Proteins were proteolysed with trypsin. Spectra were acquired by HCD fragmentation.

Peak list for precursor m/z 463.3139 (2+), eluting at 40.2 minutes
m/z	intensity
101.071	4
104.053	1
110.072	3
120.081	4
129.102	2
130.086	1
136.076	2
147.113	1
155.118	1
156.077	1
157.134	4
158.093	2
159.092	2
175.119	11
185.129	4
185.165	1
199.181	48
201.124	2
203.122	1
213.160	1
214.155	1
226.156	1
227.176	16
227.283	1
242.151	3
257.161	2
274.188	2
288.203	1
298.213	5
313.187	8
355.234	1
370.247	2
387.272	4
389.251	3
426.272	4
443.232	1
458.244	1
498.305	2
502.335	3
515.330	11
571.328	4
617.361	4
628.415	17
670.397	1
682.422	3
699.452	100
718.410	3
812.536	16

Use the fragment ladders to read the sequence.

The neutral mass calculated from the precursor m/z 463.3139 and charge 2+ is 924.613 Da.

The y series is read from the C-terminus and starts from water plus a proton (19.018):
y1 175.119: +156.101 = R
y2 274.188: +99.069 = V
y3 387.272: +113.084 = L/I
y4 515.330: +128.058 = Q
y5 628.415: +113.085 = L/I
y6 699.452: +71.037 = A
y7 812.536: +113.084 = L/I
Remainder from the last y ion to MH+: 113.08 = L/I

b series, N-terminal residue first, counted from a proton (1.007):
b2 227.176: +226.169 = maybe L/I + L/I
b3 298.213: +71.037 = A

Match = IIALQIVR, mass (calc.) = 924.612 Da. The masses do not tell L from I, so that choice is not read from the ladders.

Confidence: 0.99
Peak labels: 175.119 (y1+); 274.188 (y2+); 387.272 (y3+); 515.330 (y4+); 628.415 (y5+); 699.452 (y6+); 812.536 (y7+); 227.176 (b2+); 298.213 (b3+); 158.093 (y1-NH3+); 257.161 (y2-NH3+); 370.247 (y3-NH3+); 498.305 (y4-NH3+); 682.422 (y6-NH3+); 199.181 (a2+); 157.134 (int. IA-CO); 185.129 (int. IA); 185.165 (int. IV-CO); 213.160 (int. IV); 214.155 (int. LQ-CO); 242.151 (int. LQ); 313.187 (int. ALQ); 355.234 (int. LQI); 426.272 (int. IALQ); 101.071 (imm. Q)